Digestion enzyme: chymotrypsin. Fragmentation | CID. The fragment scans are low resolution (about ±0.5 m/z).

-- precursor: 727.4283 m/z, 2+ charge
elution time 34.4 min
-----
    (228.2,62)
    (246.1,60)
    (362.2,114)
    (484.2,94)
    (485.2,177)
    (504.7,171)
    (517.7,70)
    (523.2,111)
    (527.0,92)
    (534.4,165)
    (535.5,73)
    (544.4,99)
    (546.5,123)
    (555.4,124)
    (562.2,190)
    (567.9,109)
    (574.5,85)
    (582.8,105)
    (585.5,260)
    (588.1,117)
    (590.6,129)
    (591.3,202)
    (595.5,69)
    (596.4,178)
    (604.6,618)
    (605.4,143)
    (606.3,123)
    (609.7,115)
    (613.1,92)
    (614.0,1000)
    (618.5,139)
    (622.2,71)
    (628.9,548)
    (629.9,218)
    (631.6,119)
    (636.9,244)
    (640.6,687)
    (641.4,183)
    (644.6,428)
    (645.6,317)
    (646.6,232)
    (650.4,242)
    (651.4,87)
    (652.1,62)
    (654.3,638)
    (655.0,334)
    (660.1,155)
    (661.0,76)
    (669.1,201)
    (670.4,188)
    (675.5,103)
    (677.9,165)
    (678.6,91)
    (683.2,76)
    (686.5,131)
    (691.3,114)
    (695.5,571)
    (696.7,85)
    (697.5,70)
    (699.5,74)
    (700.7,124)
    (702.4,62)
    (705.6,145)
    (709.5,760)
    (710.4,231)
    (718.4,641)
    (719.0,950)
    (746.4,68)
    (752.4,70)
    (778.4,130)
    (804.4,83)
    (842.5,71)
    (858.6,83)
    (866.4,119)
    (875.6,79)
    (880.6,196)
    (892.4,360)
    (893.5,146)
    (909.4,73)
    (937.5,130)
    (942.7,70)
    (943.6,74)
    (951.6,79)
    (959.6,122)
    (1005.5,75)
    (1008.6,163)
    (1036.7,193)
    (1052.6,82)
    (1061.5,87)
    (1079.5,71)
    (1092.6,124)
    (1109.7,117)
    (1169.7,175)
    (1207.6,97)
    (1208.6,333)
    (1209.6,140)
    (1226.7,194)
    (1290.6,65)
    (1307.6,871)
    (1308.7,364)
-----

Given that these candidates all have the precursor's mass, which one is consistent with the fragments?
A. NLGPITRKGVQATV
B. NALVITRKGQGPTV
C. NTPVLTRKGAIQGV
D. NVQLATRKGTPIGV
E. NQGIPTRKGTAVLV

Answer: A, NLGPITRKGVQATV.

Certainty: firm, 99%
Interpreted peaks: 228.2 b2; 574.5 y6; 585.5 y11++; 596.4 b6; 614.0 y12++; 670.4 y13++; 702.4 y7; 718.4 prec-H2O++; 752.4 b7; 858.6 y8; 880.6 b8; 937.5 b9; 942.7 y9-NH3; 959.6 y9; 1036.7 b10; 1169.7 y11; 1226.7 y12